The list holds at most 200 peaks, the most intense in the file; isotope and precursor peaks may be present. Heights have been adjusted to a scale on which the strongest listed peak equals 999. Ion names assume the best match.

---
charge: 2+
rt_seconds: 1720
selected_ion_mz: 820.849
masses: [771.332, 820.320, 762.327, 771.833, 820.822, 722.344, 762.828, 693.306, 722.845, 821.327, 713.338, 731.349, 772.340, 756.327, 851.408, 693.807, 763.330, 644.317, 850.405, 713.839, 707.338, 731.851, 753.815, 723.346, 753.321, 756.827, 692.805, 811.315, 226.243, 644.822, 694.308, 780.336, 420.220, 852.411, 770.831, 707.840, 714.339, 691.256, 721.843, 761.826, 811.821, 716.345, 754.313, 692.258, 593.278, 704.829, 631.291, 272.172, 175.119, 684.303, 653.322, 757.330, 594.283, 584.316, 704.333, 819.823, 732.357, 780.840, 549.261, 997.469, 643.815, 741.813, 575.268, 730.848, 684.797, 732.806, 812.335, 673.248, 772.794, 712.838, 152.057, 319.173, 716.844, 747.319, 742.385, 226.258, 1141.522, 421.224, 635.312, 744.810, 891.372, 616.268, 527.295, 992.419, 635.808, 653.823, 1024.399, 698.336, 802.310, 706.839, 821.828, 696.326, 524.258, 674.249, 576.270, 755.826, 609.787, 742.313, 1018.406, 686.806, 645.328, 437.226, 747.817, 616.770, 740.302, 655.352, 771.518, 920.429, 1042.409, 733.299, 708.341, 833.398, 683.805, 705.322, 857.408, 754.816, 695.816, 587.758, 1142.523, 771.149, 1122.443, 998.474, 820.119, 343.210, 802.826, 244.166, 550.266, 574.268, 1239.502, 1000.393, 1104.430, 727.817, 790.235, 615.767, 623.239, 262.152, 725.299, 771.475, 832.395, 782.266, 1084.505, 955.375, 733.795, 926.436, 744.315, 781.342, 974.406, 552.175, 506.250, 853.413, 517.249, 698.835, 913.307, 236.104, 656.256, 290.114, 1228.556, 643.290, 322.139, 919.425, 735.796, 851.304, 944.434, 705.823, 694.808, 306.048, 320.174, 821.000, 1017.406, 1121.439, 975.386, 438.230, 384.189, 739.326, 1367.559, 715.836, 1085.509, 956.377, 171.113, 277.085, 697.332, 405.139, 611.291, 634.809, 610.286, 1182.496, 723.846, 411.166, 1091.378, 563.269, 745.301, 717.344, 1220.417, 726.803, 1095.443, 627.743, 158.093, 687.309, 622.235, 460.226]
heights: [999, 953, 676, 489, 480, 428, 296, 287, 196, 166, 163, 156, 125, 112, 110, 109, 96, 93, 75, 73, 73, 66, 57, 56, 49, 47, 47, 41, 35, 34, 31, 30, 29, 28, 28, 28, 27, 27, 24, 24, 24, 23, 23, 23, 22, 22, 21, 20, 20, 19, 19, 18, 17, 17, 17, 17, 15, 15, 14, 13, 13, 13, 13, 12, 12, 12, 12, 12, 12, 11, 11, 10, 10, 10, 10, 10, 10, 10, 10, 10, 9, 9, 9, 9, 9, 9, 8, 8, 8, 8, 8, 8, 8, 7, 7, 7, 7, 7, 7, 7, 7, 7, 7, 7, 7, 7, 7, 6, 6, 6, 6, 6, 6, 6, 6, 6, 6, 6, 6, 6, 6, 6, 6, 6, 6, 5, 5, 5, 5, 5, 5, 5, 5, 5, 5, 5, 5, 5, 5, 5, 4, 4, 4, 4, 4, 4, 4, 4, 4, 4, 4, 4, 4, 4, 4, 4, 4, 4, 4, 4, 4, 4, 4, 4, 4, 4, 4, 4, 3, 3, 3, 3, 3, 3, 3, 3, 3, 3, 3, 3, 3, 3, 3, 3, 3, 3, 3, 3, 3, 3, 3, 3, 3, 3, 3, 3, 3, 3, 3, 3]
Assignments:
mz,ion
158.093,y1-NH3
171.113,b2
175.119,y1
272.172,y2
343.210,y3
384.189,b5-H2O
527.295,y5
584.316,y6
643.290,y15-H3PO4^2+
655.352,y7
686.806,y16-H3PO4^2+
687.309,y16-H3PO4^2+ isotope
726.803,y16-H2O^2+
735.796,y16^2+
742.385,y8
812.335,p-NH3^2+
857.408,y9
926.436,y10-H3PO4
997.469,y11-H3PO4
998.474,y11-H3PO4 isotope
1024.399,y10
1084.505,y12-H3PO4
1085.509,y12-H3PO4 isotope
1095.443,y11
1141.522,y13-H3PO4
1142.523,y13-H3PO4 isotope
1182.496,y12
1228.556,y14-H3PO4
1239.502,y13
ID: LGSGSGSAS(ph)DSAGPSAPR (moderate, 65%) or LGSGSGS(ph)ASDSAGPSAPR (very low, 15%)

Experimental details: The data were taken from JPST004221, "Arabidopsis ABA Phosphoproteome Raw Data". Sample species: Arabidopsis thaliana. Conditions of this sample: strain: Col-0; genotype: wild type; material: shoot; treatment: abscisic acid (ABA); dose: 50 µM; time: 90 min; extract: phosphopeptide enrichment (HAMMOC). Digestion enzyme: trypsin. The measurements used Q Exactive as the mass spectrometer and HCD for fragmentation.